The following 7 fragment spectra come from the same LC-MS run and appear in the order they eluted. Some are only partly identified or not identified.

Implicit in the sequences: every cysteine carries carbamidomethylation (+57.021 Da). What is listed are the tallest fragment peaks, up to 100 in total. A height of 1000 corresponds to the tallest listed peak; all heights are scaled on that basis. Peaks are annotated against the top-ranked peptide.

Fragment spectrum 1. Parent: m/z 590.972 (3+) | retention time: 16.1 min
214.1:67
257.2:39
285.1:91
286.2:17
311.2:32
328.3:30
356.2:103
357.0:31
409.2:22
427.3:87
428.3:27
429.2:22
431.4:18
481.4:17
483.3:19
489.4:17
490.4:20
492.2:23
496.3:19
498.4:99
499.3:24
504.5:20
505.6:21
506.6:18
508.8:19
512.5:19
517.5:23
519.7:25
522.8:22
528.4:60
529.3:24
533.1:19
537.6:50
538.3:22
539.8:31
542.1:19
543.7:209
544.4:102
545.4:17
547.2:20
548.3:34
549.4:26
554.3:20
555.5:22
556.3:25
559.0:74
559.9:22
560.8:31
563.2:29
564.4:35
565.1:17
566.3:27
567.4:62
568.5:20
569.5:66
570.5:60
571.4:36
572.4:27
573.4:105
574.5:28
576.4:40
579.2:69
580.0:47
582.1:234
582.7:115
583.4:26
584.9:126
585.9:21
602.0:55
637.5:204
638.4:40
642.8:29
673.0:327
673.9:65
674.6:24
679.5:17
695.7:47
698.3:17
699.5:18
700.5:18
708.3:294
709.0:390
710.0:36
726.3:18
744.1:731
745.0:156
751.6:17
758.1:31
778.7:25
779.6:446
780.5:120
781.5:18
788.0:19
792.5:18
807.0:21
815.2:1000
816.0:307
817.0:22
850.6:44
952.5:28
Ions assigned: 528.4 is y5 | 637.5 is y12++ | 673.0 is y13++ +A | 708.3 is y14++ +A | 744.1 is y15++ +A | 779.6 is y16++ +A | 815.2 is y17++ +A | 543.7 is y17+++ | 214.1 is b3 +AAA | 285.1 is b4 +A | 356.2 is b5 +A | 427.3 is b6 +A | 498.4 is b7 +A | 569.5 is b8 +A | 357.0 is b5 13C | 428.3 is b6 13C | 499.3 is b7 13C | 529.3 is y5 13C
Leading candidate: AAAAAAAAEQQSSN[+0.9840]GPVKK, 80% or AAAAAAAAEQQ[+0.9840]SSNGPVKK, 10% or AAAAAAAAEQ[+0.9840]QSSNGPVKK, 5%

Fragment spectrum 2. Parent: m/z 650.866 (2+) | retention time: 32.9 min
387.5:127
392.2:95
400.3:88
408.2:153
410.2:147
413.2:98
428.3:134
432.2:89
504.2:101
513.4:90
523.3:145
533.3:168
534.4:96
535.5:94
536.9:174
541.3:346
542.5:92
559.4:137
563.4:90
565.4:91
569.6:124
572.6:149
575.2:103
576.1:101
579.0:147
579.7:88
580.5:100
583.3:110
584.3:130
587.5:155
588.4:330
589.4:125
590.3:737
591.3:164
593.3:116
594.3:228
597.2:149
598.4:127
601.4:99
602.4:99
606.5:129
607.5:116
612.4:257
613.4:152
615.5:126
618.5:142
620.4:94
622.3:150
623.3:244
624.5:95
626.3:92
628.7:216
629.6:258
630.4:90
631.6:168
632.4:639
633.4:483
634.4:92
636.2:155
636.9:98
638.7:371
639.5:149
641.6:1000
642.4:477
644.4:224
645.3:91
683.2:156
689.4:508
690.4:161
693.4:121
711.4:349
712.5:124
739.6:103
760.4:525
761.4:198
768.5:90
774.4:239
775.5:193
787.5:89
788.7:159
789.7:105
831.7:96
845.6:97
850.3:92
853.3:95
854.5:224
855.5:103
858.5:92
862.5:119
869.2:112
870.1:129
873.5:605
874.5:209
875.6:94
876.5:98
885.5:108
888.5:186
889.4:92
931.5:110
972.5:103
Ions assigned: 432.2 is y4 | 533.3 is y5 +T | 590.3 is y6 +G | 689.4 is y7 +V | 760.4 is y8 +A | 873.5 is y9 +L | 972.5 is y10 +V | 428.3 is b5 | 541.3 is b6 +L | 612.4 is b7 +A | 711.4 is b8 +V | 768.5 is b9 +G | 410.2 is b5-H2O | 523.3 is b6-H2O | 594.3 is b7-H2O | 400.3 is a5 | 641.6 is p-H2O++ | 542.5 is b6 13C | 591.3 is y6 13C | 690.4 is y7 13C | 712.5 is b8 13C | 761.4 is y8 13C | 874.5 is y9 13C
Leading candidate: PSGSVLAVGTVTGR, 99%
Matched intensity: 36%

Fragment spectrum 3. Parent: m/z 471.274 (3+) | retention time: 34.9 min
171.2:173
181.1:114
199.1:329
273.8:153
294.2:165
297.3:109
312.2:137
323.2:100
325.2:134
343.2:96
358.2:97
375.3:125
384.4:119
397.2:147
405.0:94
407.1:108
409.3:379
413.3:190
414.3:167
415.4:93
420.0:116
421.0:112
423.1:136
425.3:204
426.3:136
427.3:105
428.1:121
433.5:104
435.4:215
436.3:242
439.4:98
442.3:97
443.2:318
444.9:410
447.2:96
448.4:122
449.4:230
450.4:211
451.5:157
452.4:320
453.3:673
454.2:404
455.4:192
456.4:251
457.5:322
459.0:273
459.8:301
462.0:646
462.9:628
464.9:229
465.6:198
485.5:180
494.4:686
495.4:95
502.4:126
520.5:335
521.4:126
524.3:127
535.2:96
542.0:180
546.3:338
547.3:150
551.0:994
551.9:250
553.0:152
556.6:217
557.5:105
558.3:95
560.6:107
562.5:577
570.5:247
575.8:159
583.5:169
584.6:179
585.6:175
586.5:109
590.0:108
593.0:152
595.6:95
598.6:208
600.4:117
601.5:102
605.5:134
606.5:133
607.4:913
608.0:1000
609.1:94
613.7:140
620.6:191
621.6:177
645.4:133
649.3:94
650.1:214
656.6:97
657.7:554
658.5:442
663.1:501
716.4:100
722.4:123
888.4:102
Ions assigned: 546.3 is y4 | 645.4 is y5 +V | 716.4 is y6 +A | 888.4 is y8 +AT | 444.9 is y8++ | 494.4 is y9++ +V | 551.0 is y10++ +L | 607.4 is y11++ +I | 657.7 is y12++ +T | 199.1 is b2 +PT | 312.2 is b3 +I | 425.3 is b4 +L | 524.3 is b5 +V | 384.4 is b8++ +ATA | 502.4 is b10++ +VH | 171.2 is a2 | 409.3 is y3 or y7++ | 547.3 is y4 13C
Leading candidate: PTILVATAVHAYR, 99%
Matched intensity: 26%

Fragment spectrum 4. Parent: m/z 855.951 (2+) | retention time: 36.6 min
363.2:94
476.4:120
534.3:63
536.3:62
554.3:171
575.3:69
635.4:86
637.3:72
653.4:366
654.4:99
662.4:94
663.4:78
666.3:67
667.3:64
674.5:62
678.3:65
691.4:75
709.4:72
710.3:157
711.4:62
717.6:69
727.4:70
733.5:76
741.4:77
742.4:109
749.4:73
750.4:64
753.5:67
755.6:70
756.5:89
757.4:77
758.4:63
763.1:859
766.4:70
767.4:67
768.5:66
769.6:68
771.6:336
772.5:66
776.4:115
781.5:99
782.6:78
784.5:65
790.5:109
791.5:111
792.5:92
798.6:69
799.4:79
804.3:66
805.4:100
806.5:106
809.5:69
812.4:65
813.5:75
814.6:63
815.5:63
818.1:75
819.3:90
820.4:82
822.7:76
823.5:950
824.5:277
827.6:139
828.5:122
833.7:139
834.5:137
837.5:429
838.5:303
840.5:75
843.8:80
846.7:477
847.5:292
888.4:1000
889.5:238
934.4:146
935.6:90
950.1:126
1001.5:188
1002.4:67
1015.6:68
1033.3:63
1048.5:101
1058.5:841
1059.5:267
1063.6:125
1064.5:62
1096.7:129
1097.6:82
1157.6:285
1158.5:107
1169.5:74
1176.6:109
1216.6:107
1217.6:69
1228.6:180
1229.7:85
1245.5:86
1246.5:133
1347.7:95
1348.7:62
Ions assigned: 678.3 is y6 | 888.4 is y8 +PL | 1001.5 is y9 +I | 1058.5 is y10 +G | 1157.6 is y11 +V | 1228.6 is y12 +A | 763.1 is y16++ | 806.5 is y17++ +S | 554.3 is b7 | 653.4 is b8 +V | 710.3 is b9 +G | 823.5 is b10 +I | 536.3 is b7-H2O | 635.4 is b8-H2O | 805.4 is b10-H2O | 1015.6 is b12-H2O | 846.7 is p-H2O++ | 654.4 is b8 13C | 711.4 is b9 13C | 824.5 is b10 13C | 889.5 is y8 13C | 1002.4 is y9 13C | 1059.5 is y10 13C | 1158.5 is y11 13C | 1229.7 is y12 13C
Leading candidate: VSPAGAAVGIPLSEDEAK, 99%
Matched intensity: 49%

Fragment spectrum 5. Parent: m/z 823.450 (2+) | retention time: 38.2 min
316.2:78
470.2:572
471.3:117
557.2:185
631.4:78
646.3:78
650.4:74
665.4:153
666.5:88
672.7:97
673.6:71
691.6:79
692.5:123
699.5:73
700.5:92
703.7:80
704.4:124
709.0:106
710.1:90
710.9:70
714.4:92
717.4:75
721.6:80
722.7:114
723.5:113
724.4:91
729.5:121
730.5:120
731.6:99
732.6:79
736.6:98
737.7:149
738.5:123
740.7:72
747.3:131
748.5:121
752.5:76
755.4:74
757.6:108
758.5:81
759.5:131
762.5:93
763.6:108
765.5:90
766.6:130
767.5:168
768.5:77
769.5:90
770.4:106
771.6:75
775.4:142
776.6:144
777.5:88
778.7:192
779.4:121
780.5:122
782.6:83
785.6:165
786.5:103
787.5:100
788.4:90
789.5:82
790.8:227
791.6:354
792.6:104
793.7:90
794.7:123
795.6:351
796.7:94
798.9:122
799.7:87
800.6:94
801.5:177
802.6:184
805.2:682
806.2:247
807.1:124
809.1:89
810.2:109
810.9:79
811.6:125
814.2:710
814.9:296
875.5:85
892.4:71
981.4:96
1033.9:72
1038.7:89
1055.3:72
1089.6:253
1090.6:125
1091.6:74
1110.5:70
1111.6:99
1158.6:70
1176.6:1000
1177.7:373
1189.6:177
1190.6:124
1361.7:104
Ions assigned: 316.2 is y3 +PEA | 470.2 is y5 +PG | 557.2 is y6 +S | 981.4 is y10 | 1361.7 is y14 | 665.4 is b6 | 762.5 is b7 +P | 875.5 is b8 +L | 1089.6 is b10 +TL | 1176.6 is b11 +S | 1158.6 is b11-H2O | 814.2 is p-H2O++ | 471.3 is y5 13C | 666.5 is b6 13C | 1090.6 is b10 13C | 1177.7 is b11 13C
Leading candidate: RQPPVSPLTLSPGPEA, 99%
Matched intensity: 29%

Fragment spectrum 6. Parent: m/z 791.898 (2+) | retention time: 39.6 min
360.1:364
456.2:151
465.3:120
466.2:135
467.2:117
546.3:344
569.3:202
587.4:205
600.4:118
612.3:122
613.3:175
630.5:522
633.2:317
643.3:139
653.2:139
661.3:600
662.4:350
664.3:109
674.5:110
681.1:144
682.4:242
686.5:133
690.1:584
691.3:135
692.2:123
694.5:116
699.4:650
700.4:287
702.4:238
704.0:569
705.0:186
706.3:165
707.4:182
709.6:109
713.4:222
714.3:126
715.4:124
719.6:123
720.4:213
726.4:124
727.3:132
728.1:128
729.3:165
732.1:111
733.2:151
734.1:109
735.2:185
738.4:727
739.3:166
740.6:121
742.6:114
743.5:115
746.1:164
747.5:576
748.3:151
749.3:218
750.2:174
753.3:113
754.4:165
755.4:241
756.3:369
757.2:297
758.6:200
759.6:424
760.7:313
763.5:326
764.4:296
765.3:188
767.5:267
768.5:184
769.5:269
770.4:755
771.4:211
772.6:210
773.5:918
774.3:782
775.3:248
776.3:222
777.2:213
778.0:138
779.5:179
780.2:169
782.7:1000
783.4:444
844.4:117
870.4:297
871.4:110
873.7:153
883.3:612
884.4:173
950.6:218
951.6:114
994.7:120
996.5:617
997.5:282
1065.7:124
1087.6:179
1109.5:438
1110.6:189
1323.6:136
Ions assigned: 633.2 is y6 | 770.4 is y7 +H | 883.3 is y8 +L | 996.5 is y9 +L | 1109.5 is y10 +L | 1323.6 is y12 +TL | 587.4 is b6 | 950.6 is b9 +LLH | 1087.6 is b10 +H | 630.5 is b12++ +GD | 704.0 is b13++ +F | 747.5 is b14++ +S | 456.2 is b5-H2O | 569.3 is b6-H2O | 782.7 is p-H2O++ | 771.4 is y7 13C | 884.4 is y8 13C | 951.6 is b9 13C | 997.5 is y9 13C | 1110.6 is y10 13C
Leading candidate: SGDTLLLLHHGDFSA, 99%
Matched intensity: 29%

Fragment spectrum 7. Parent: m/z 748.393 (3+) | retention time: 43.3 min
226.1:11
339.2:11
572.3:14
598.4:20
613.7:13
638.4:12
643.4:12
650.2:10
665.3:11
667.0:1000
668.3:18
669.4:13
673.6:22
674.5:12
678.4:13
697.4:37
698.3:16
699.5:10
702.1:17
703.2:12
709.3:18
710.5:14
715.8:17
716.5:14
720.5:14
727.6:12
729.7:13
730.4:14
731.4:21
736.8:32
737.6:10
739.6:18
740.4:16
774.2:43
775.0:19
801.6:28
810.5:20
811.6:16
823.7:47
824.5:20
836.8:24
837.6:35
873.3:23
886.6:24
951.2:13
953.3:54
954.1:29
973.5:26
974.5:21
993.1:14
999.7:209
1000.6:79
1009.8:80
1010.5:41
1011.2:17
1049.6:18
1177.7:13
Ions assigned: 973.5 is y8 | 774.2 is y15++ | 823.7 is y16++ +V | 873.3 is y17++ +V | 953.3 is y18++ +C | 1009.8 is y19++ +I | 697.4 is b6 | 698.3 is b6 13C
Leading candidate: PQICVVGSGPAGFYTAQHLLK, 99%
Matched intensity: 14%

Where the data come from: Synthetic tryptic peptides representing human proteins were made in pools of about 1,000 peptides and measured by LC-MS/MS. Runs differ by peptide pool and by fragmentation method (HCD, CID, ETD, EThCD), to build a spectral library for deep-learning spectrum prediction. Sample conditions: run type: standard; material: synthetic tryptic peptide pool. Precursors were fragmented using CID; instrument: Orbitrap Fusion ETD. Fragment m/z values are accurate only to about 0.5. Material: synthetic peptides.